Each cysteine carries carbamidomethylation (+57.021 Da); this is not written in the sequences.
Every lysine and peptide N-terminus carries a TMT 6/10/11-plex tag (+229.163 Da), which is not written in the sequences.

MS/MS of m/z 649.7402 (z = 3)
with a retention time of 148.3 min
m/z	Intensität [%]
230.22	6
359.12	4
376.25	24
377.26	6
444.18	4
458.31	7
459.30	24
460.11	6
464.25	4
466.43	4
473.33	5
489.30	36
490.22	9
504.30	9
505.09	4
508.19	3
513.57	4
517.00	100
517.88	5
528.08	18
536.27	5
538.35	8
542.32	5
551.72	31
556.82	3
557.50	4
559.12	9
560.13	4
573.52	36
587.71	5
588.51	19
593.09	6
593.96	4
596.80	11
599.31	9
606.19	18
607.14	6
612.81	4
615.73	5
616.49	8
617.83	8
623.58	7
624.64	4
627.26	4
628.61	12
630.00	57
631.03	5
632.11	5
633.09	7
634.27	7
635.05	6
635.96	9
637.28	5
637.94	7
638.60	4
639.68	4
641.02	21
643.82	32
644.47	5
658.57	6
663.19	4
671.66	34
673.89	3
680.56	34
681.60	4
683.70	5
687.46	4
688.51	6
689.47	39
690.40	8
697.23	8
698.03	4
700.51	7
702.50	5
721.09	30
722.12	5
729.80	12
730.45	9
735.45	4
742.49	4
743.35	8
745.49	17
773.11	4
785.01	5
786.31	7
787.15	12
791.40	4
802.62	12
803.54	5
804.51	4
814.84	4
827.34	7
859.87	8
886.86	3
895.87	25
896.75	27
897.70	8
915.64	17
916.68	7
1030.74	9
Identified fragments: 376.25: y1 +K, 489.30: y2 +L, 588.51: y3 +V, 689.47: y4 +T, 915.64: y6 +IL, 1030.74: y7 +D, 459.30: b4^2+, 517.00: b5^2+ +D, 630.00: b7^2+ +IL, 680.56: b8^2+ +T, 729.80: b9^2+ +V, 721.09: b9-H2O^2+, 687.46: a2, 573.52: y8^2+ or b6^2+, 802.62: y5 or b3, 643.82: prec-H2O^3+, 377.26: y1 13C, 490.22: y2 13C, 690.40: y4 13C, 916.68: y6 13C
Proposed sequence: KQSDDILTVLK
Probability: 0.99
PTMs: only the fixed ones; Theoretical neutral mass: 1946.2021 Da; Precursor mass error: -1.7 ppm; Share of listed intensity explained: 46%; Backbone bonds with an ion: 6 of 10; Species: Rattus norvegicus; Stretches of unproven order: K1-D4

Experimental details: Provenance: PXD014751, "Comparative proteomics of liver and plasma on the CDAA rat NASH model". Sampled organism(s): Rattus norvegicus. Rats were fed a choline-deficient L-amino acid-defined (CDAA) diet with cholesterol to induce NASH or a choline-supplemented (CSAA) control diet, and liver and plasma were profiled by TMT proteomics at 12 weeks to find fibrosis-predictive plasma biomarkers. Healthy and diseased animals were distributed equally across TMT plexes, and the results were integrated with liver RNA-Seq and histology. Recorded for this sample: strain: Han Wistar (RjHan:WI); time: 12 weeks on diet; diet: CDAA and CSAA animals mixed in one TMT plex. For digestion, trypsin was used. How were the spectra acquired? On Orbitrap Fusion Lumos, using CID. Fragment masses are of low resolution, good to about 0.5 m/z.